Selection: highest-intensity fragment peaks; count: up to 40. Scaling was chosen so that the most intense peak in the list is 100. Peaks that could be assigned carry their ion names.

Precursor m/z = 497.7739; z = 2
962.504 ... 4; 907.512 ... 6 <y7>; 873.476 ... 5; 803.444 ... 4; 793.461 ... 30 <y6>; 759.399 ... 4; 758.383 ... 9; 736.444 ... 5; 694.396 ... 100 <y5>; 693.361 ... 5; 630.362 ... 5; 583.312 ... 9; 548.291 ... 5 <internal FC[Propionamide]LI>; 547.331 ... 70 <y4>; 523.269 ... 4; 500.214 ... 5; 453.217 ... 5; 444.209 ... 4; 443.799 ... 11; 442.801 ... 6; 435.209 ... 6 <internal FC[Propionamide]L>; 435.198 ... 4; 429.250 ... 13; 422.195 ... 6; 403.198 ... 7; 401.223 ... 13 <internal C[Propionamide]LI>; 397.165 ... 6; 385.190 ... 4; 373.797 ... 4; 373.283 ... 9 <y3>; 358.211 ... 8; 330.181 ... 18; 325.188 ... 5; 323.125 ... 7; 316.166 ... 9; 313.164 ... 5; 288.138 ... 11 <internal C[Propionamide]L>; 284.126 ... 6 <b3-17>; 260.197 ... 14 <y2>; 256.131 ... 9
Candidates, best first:
1. SNVFC[Propionamide]LIK [0.99]
Modifications: propionamide on C5 | Chemical formula: C45H75N11O12S | Calculated mass: 993.5317 Da | Precursor mass error: +1.5 ppm | Share of listed intensity explained: 59% | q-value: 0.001 | Protein match: Dedicator of cytokinesis protein 4 (DOCK4, Q8N1I0) | Organism: Homo sapiens | Termini: one end was not made by the enzyme | Residues the ladder does not order: I7-K8

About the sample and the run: Organism of origin: Homo sapiens. The protein sample was treated with trypsin for digestion. MS/MS acquired on timsTOF Pro.